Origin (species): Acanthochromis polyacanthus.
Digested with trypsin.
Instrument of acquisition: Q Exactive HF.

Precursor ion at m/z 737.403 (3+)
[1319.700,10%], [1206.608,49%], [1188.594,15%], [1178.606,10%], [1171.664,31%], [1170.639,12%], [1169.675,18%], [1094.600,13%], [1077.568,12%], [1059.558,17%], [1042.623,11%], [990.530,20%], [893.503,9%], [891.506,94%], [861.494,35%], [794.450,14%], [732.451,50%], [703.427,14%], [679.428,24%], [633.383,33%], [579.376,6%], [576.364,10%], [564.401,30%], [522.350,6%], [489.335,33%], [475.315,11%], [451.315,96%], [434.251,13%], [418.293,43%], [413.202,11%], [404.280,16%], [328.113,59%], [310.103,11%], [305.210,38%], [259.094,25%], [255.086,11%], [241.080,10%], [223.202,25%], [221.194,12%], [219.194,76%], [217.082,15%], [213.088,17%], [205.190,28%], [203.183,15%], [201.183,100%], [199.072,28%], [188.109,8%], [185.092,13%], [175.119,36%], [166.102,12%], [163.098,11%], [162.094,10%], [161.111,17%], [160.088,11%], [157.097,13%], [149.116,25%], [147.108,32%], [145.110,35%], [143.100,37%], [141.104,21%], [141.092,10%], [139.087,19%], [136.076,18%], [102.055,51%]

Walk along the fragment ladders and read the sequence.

With m/z 737.403 and charge 3+, the precursor has a neutral mass of 2209.187 Da.

For the y series, read from the C-terminus and start from water plus a proton (19.018):
y1 451.315: +432.297 = K(+304.21)
y2 564.401: +113.086 = L/I
y3 679.428: +115.027 = D
y4 794.450: +115.022 = D
y5 891.506: +97.056 = P
From the end of the y ladder to the whole peptide (MH+): 1318.69 = an open gap

b ladder, starting at 1.007 for a proton, read from the N-terminus:
b1 418.293: +417.286 = L/I with the terminal +304.21
b2 489.335: +71.042 = A
b3 576.364: +87.029 = S
b4 633.383: +57.019 = G
b5 732.451: +99.068 = V
b6 861.494: +129.043 = E
b7 990.530: +129.036 = E
b8 1077.568: +87.038 = S
b9 1206.608: +129.040 = E
b10 1319.700: +113.092 = L/I

We match the spectrum to (itraq8)-LASGVEESEIPDDIK(itraq8), calculated mass 2209.194 Da. Caveat: nothing in these steps tells L from I.

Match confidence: 99%
Matched peaks: 102.055 [imm. E]; 305.210 [intact tag]; 328.113 [internal-PDD]; 418.293 [b1]; 451.315 [y1]; 489.335 [b2]; 564.401 [y2]; 576.364 [b3]; 633.383 [b4]; 679.428 [y3]; 732.451 [b5]; 794.450 [y4]; 861.494 [b6]; 891.506 [y5]; 990.530 [b7]; 1059.558 [b8-H2O]; 1077.568 [b8]; 1188.594 [b9-H2O]; 1206.608 [b9]; 1319.700 [b10]